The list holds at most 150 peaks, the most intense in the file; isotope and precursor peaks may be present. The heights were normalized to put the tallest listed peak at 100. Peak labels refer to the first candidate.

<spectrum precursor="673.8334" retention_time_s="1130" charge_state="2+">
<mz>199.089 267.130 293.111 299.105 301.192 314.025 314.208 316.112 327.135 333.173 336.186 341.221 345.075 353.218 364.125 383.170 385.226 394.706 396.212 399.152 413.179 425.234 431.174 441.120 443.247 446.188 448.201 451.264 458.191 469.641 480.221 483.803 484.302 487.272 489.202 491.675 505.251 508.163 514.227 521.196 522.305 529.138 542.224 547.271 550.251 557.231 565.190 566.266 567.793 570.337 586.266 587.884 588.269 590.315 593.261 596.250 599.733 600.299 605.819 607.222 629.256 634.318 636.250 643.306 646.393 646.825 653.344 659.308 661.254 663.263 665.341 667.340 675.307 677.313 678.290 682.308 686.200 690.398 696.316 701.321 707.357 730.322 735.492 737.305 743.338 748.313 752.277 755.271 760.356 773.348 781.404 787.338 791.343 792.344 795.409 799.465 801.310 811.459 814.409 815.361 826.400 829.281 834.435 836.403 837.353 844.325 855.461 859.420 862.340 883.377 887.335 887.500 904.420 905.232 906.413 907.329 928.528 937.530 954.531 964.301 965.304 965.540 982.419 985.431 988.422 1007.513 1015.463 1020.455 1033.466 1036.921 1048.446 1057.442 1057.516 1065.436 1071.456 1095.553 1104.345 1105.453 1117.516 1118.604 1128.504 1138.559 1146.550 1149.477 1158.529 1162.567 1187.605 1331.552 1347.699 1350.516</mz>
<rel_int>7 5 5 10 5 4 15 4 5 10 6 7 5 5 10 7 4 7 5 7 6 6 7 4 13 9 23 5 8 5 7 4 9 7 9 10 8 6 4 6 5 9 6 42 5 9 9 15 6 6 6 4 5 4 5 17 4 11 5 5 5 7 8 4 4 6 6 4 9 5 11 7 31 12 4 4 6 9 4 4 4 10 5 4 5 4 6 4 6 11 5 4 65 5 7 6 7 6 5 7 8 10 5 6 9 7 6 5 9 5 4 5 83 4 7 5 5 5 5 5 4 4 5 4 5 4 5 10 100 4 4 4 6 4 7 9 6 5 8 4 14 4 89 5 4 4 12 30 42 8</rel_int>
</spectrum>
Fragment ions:
- 333.173: y3
- 448.201: y4
- 547.271: y5
- 791.343: y7
- 904.420: y8
- 1033.466: y9
- 1146.550: y10
- 314.208: b3
- 443.247: b4
- 431.174: y4-NH3
- 1015.463: y9-H2O
- 425.234: b4-H2O
- 653.344: b6-H2O
- 792.344: y7 iso1
Best hit: SIIEIDEVDGEK - 99%
PTMs: none | Theoretical neutral mass: 1345.6613 Da | Precursor mass error: -6.7 ppm | Precursor neutral mass: 1345.652 Da | Specificity: one end was not made by the enzyme

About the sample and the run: The protein sample was treated with trypsin for digestion. Analysis was carried out on timsTOF Pro.